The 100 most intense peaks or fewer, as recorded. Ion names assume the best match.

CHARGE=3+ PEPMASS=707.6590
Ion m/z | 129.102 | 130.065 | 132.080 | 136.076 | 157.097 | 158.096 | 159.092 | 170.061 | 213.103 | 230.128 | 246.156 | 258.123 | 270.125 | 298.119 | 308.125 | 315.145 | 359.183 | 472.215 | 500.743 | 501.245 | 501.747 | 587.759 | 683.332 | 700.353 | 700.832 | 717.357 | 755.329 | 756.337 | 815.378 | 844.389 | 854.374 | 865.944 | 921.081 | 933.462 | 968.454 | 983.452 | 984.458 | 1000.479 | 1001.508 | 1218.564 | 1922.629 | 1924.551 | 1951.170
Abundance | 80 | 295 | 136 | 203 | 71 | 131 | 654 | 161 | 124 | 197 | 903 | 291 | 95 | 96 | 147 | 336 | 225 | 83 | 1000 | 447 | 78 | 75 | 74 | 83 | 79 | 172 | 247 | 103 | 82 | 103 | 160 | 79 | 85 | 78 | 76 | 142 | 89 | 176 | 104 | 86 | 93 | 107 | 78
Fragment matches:
int. GV-CO: 129.10
immonium Y: 136.08
int. GV: 157.10
immonium W: 159.09
a2: 230.13
y2: 246.16
b2: 258.12
int. SGY: 308.13
b3: 315.15
y6 2+: 359.18
int. DAER: 472.22
y9 2+: 500.74
y9 2+ isotope: 501.25
y9 2+ 2nd isotope: 501.75
y13 2+: 700.83
y6: 717.36
y7-NH3: 815.38
y16 2+: 854.37
y9-NH3: 983.45
y9-NH3 isotope: 984.46
y9: 1000.48
b12: 1218.56
Call: WAGVSGYVEGDPADAERDAR [0.90]
PTMs: none
Calculated mass: 2119.9559 Da
Precursor mass error: -0.3 ppm
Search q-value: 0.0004
Precursor neutral mass: 2119.955 Da
Order taken from the database: W1-A2, S5-Y7, V8-D11, A13-D14, A15-D18, A19-R20

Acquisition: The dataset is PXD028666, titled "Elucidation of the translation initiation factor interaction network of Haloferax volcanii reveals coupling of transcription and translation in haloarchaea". Source species: Haloferax volcanii. Sample conditions: material: cytoplasmic extract, nickel affinity eluate; extract: His6-tag co-affinity isolation, tryptic digest. The protease here was trypsin. Note that the data were acquired on LTQ Orbitrap Velos with HCD fragmentation.